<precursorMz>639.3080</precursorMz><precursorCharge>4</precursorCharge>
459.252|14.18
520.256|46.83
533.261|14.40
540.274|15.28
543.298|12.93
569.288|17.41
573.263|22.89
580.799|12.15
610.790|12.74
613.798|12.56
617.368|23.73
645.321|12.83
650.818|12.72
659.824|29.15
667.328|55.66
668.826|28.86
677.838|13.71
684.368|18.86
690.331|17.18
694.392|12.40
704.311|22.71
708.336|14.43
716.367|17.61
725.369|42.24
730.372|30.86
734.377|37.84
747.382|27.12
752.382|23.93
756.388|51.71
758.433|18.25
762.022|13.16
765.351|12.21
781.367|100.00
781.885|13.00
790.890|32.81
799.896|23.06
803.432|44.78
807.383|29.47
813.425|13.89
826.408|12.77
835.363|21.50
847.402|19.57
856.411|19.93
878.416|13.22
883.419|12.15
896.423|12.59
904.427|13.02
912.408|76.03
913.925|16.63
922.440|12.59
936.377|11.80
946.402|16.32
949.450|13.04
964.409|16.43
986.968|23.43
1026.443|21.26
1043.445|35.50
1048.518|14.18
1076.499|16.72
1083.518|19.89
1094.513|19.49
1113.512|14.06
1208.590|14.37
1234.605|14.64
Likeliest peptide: AHPDVFNMMLQILEDGRLTDSK and an aluminium ion in place of three protons (+23.958 Da), position not fixed by the fragments
Estimated probability: 40%
Close rivals: anything else (60%)
Fragment ions:
459.252|14.18 = none
520.256|46.83 = b5
533.261|14.40 = none
540.274|15.28 = none
543.298|12.93 = none
569.288|17.41 = none
573.263|22.89 = none
580.799|12.15 = none
610.790|12.74 = none
613.798|12.56 = none
617.368|23.73 = none
645.321|12.83 = none
650.818|12.72 = none
659.824|29.15 = none
667.328|55.66 = b6
668.826|28.86 = none
677.838|13.71 = none
684.368|18.86 = none
690.331|17.18 = b12-H2O(2+)
694.392|12.40 = none
704.311|22.71 = int(PDVFNM)
708.336|14.43 = none
716.367|17.61 = none
725.369|42.24 = none
730.372|30.86 = none
734.377|37.84 = none
747.382|27.12 = b13-NH3(2+)
752.382|23.93 = none
756.388|51.71 = y13(2+)
758.433|18.25 = y7-H2O
762.022|13.16 = none
765.351|12.21 = none
781.367|100.00 = b7
781.885|13.00 = none
790.890|32.81 = none
799.896|23.06 = none
803.432|44.78 = none
807.383|29.47 = none
813.425|13.89 = none
826.408|12.77 = none
835.363|21.50 = none
847.402|19.57 = none
856.411|19.93 = none
878.416|13.22 = y15-H2O(2+)
883.419|12.15 = none
896.423|12.59 = none
904.427|13.02 = none
912.408|76.03 = b8
913.925|16.63 = none
922.440|12.59 = none
936.377|11.80 = none
946.402|16.32 = none
949.450|13.04 = none
964.409|16.43 = none
986.968|23.43 = none
1026.443|21.26 = y9-H2O
1043.445|35.50 = b9
1048.518|14.18 = none
1076.499|16.72 = none
1083.518|19.89 = none
1094.513|19.49 = b19-H2O(2+)
1113.512|14.06 = none
1208.590|14.37 = none
1234.605|14.64 = none

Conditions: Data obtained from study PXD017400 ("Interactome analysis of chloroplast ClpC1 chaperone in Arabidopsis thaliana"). The sample derives from Arabidopsis thaliana. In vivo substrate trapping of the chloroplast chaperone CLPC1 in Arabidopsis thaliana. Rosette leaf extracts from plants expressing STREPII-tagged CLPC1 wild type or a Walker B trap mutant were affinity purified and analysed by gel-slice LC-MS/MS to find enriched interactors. Sample details: material: rosette leaf, StrepTactin affinity eluate. Enzymatic digestion was performed using trypsin. MS used: Q Exactive.